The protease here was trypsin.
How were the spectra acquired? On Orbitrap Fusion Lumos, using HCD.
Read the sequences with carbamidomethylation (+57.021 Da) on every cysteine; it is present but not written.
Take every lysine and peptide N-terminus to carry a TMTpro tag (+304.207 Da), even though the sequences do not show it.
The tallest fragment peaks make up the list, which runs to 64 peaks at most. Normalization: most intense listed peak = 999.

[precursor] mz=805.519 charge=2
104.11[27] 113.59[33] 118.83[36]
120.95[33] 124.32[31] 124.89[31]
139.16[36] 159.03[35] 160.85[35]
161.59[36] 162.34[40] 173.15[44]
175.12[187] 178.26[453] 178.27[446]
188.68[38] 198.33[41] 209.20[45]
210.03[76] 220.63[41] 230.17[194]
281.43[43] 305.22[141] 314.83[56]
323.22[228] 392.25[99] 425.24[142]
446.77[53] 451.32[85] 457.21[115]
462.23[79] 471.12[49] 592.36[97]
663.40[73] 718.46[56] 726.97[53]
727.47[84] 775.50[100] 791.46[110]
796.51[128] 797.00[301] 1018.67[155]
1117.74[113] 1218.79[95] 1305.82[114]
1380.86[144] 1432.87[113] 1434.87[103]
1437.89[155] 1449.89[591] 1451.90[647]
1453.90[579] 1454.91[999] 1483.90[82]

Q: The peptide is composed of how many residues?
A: Length: 9 residues.

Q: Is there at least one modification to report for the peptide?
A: Modifications to report: none.

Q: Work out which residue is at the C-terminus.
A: Arginine, written R.

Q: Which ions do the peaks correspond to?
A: 175.12 y1 | 1018.67 y6 | 1117.74 y7 | 1218.79 y8 | 392.25 b1 | 592.36 b3 | 663.40 b4 | 791.46 b5 | 718.46 b8^2+ | 796.51 prec-H2O^2+ | 797.00 prec-NH3^2+ | 305.22 cleaved tag

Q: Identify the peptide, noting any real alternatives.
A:
1) STVAQLVKR (prob. 99%)

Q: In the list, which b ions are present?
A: b1, b3, b4, b5 and b8.

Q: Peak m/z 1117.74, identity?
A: What appears at m/z 1117.74 is y7, namely the last 7 residues (VAQLVKR), charge 1+.